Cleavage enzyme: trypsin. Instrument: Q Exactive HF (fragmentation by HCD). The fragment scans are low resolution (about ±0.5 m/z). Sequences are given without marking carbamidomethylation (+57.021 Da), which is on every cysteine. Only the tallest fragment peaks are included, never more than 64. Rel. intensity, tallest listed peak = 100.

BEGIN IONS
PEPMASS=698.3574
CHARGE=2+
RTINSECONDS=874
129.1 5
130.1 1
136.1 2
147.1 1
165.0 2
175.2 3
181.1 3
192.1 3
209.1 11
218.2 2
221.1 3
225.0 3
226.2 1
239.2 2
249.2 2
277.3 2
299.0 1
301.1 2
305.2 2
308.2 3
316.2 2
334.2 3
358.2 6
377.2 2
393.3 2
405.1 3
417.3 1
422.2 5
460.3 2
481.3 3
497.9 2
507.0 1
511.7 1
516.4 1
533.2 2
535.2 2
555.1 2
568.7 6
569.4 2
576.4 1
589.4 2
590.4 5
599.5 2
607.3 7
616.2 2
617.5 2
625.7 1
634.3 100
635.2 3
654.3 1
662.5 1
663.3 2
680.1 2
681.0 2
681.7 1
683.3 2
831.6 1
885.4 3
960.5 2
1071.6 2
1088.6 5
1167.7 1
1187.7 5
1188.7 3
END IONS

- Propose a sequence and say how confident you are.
  CFPQTQRRFR
Confidence: 90%

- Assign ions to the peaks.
  175.2 y1, 308.2 b2, 405.1 b3, 616.2 b5-H2O, 634.3 b5 or y4, 1088.6 y8

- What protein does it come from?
  Adenylate cyclase type 9 (ADCY9, O60503), residues 108 to 117.

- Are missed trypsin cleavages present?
  2, on the C-terminal side of R7 and R8.